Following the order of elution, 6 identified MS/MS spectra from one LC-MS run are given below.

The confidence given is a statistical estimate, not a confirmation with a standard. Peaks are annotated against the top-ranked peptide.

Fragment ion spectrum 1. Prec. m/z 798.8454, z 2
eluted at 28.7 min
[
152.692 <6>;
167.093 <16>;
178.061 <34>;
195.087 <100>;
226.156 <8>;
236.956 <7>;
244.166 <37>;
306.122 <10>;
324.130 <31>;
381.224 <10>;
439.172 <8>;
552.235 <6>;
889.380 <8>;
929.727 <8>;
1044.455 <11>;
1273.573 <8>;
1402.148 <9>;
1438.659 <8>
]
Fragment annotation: 167.093 -> a2, 195.087 -> b2, 226.156 -> y2-H2O, 244.166 -> y2, 306.122 -> b3-H2O, 324.130 -> b3, 381.224 -> y3, 439.172 -> internal WDH, 1044.455 -> y8, 1273.573 -> y10
Candidates, best first:
- GHETQTTC[Carbamidomethyl]WDHPK (confidence 0.90)

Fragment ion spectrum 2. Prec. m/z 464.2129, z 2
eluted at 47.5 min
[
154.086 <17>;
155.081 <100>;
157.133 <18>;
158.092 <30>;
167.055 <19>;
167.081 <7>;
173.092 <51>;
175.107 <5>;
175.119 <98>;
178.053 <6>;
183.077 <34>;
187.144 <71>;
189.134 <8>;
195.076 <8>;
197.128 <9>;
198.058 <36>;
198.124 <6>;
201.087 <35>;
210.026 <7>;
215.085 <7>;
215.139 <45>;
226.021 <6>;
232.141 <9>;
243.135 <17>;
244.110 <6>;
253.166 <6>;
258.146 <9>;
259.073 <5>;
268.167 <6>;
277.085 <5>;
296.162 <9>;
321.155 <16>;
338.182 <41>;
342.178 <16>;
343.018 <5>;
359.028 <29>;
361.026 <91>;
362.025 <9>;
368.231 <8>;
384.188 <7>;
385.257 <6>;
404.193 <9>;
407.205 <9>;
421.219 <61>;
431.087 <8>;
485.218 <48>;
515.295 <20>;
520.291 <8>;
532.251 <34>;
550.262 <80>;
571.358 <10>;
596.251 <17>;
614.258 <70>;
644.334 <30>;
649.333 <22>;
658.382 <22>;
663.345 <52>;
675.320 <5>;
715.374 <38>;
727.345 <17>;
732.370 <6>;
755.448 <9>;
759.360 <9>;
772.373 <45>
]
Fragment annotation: 158.092 -> y1-NH3, 173.092 -> a2, 175.119 -> y1, 183.077 -> b2-H2O, 201.087 -> b2, 296.162 -> b3-H2O, 321.155 -> y2-NH3, 338.182 -> y2, 421.219 -> y3-CH4SO, 485.218 -> y3, 550.262 -> y4-CH4SO, 596.251 -> y4-H2O, 614.258 -> y4, 663.345 -> y5-CH4SO, 727.345 -> y5
Candidates, best first:
- EALEM[Oxidation]YR (confidence 0.90)

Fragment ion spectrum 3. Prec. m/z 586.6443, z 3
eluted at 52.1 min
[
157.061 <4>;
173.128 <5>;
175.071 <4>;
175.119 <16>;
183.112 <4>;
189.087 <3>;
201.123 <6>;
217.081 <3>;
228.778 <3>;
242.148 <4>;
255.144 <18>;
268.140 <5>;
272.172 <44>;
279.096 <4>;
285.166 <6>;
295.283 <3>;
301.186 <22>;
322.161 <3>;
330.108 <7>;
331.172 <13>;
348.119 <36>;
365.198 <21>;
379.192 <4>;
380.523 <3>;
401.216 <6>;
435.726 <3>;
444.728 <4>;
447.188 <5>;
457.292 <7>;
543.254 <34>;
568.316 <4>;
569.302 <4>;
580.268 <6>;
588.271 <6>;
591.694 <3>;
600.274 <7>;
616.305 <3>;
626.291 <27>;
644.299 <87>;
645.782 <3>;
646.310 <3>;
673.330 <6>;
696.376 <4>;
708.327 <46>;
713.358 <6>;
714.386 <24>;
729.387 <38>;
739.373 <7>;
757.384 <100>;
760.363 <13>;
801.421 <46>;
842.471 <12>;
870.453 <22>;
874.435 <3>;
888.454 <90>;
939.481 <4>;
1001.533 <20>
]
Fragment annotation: 157.061 -> b2-H2O, 173.128 -> internal LS-CO, 175.071 -> b2, 183.112 -> internal LS-H2O, 189.087 -> internal DT-CO, 201.123 -> internal LS, 217.081 -> internal DT, 285.166 -> internal QR, 301.186 -> y3, 331.172 -> b3, 379.192 -> b7++, 401.216 -> y7++, 435.726 -> y8-H2O++, 444.728 -> y8++, 457.292 -> y4, 543.254 -> b5, 568.316 -> y5-NH3, 616.305 -> a6, 626.291 -> b6-H2O, 644.299 -> b6, 696.376 -> y6-H2O, 714.386 -> y6, 729.387 -> a7, 739.373 -> b7-H2O, 757.384 -> b7, 801.421 -> y7, 842.471 -> a8, 870.453 -> b8, 888.454 -> y8, 939.481 -> b9-H2O, 1001.533 -> y9
Candidates, best first:
- SSRPDTLLSSEQRPGK (confidence 0.99)

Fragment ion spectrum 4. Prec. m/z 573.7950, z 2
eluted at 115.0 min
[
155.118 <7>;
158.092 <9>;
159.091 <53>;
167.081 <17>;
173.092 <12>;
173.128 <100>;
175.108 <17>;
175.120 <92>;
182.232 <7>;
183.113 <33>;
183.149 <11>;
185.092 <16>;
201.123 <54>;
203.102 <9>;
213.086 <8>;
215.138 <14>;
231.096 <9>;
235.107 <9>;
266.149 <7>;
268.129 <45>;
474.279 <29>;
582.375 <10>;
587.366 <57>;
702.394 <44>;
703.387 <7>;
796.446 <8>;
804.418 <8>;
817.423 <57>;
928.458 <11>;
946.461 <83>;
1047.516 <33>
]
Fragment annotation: 158.092 -> y1-NH3, 159.091 -> W immonium, 173.128 -> a2, 175.120 -> y1, 183.113 -> b2-H2O, 201.123 -> b2, 203.102 -> internal TE-CO, 213.086 -> internal TE-H2O, 231.096 -> internal TE, 474.279 -> y3, 587.366 -> y4, 702.394 -> y5, 817.423 -> y6, 928.458 -> y7-H2O, 946.461 -> y7, 1047.516 -> y8
Candidates, best first:
- VTEDDLWIR (confidence 0.99)

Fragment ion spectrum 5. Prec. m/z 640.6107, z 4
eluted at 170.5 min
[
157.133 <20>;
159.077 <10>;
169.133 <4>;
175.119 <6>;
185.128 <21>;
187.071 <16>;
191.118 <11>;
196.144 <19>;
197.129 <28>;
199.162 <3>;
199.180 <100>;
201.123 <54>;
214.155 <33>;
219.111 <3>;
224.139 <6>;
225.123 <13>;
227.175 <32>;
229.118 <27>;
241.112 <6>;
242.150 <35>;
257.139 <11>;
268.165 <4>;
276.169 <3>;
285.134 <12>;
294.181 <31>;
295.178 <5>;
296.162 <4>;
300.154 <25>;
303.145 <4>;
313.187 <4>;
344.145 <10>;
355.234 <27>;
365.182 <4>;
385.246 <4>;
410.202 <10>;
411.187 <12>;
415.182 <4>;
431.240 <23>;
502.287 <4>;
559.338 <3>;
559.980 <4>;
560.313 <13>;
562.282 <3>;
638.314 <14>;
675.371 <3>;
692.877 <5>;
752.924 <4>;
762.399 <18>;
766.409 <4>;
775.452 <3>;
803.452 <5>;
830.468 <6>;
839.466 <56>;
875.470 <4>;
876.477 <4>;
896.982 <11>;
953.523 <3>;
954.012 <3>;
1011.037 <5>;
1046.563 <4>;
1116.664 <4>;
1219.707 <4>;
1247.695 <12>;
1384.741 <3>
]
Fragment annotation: 199.180 -> a2, 227.175 -> b2, 276.169 -> y2-H2O, 294.181 -> y2, 300.154 -> internal LAD, 313.187 -> internal QLA, 344.145 -> internal DID, 355.234 -> b3, 415.182 -> internal ADID, 431.240 -> y3, 559.980 -> y14+++, 562.282 -> y4, 675.371 -> y5, 762.399 -> y6, 830.468 -> y14-H2O++, 839.466 -> y14++, 896.982 -> y15++, 953.523 -> y16++, 1011.037 -> y17++, 1046.563 -> y18++
Candidates, best first:
- LLQLADIDPTLRPTHLSLMHFK (confidence 0.99)

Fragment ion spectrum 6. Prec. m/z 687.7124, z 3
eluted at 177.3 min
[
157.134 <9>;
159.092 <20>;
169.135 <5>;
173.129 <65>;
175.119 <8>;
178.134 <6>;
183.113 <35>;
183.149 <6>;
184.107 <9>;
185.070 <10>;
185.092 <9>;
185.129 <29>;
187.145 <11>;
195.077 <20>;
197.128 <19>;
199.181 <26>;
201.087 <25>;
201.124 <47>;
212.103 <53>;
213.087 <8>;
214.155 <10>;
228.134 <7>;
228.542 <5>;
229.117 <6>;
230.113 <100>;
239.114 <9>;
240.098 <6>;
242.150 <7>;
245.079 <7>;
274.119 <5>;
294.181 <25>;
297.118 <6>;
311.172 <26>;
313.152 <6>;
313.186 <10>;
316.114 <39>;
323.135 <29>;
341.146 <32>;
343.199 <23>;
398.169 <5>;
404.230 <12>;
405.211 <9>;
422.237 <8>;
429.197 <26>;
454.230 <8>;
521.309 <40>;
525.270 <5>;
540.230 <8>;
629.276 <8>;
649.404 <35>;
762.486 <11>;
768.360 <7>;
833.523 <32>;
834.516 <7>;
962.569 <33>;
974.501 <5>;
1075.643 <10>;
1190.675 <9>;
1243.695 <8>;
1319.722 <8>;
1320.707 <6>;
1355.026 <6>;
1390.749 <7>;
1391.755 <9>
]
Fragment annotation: 173.129 -> a2, 183.113 -> b2-H2O, 201.124 -> b2, 294.181 -> y2, 311.172 -> b3-H2O, 313.186 -> internal QLA, 316.114 -> internal AED, 343.199 -> internal TQL, 404.230 -> y3-H2O, 405.211 -> y3-NH3, 422.237 -> y3, 429.197 -> internal LAED, 521.309 -> y4, 649.404 -> y5, 762.486 -> y6, 833.523 -> y7, 962.569 -> y8, 1075.643 -> y9, 1190.675 -> y10, 1319.722 -> y11, 1390.749 -> y12, 1391.755 -> y12 isotope
Candidates, best first:
- VTQTQLAEDIEALKVQFK (confidence 0.99)

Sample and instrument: Organism of origin: Mus musculus. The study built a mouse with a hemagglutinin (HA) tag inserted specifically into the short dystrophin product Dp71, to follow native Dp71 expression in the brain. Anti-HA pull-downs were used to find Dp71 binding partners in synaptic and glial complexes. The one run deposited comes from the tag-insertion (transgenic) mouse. Anti-HA immunoprecipitation of Dp71 complexes from adult mouse brain tissue; LC-MS/MS on a Q Exactive. The proteins were cleaved with trypsin. Instrument used: Q Exactive. Fragmentation used: HCD.